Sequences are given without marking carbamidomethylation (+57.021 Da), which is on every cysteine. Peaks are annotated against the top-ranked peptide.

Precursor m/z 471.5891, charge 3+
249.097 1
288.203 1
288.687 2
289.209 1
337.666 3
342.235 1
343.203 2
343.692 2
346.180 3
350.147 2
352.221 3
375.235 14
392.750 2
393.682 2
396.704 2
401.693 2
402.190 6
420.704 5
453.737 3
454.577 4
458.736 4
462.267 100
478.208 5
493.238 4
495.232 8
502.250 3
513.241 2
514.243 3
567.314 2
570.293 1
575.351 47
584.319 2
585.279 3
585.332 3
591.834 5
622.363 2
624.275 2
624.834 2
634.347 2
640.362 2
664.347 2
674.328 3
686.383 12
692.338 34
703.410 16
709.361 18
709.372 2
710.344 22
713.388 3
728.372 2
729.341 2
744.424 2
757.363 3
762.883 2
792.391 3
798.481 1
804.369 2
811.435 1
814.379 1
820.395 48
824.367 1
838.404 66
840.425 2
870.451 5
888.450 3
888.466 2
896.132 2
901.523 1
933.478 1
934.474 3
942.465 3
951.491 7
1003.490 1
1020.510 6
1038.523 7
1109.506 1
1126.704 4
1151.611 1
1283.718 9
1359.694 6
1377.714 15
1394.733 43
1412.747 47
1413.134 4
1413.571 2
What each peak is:
y2 +LR 288.203
y3 +S 375.235
y4 +S 462.267
y5 +I 575.351
y6 +Q 703.410
y9++ +HQK(+86.04) 591.834
y10 +T 1283.718
b5 710.344
b6 +Q 838.404
b7 +I 951.491
b8 +S 1038.523
y6-NH3 686.383
y6-H2O++ 343.203
y6-NH3++ 343.692
b3-H2O 350.147
b4-H2O 478.208
b5-H2O 692.338
b6-H2O 820.395
b7-H2O 933.478
b8-H2O 1020.510
parent 1412.747
Top candidate: ETHQK(+86.04)QISSLR
Conf.: good
Close rivals: none
Monoisotopic mass: 1411.7419 Da
Share of listed intensity explained: 66%
Bond coverage: 7 of 10
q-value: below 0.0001
Organism: Mus musculus
Measured neutral mass: 1411.745 Da
Stretches of unproven order: H3-K5, L10-R11

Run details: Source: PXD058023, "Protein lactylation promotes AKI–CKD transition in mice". Organism(s): Mus musculus. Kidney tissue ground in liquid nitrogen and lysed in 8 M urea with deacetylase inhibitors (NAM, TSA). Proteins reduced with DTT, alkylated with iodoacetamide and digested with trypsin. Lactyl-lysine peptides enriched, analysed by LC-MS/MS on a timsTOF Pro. Conditions of this sample: material: kidney. Proteolysis was carried out with trypsin. The instrument was timsTOF Pro. Fragment peaks have been charge-reduced to 1+ wherever their charge could be determined.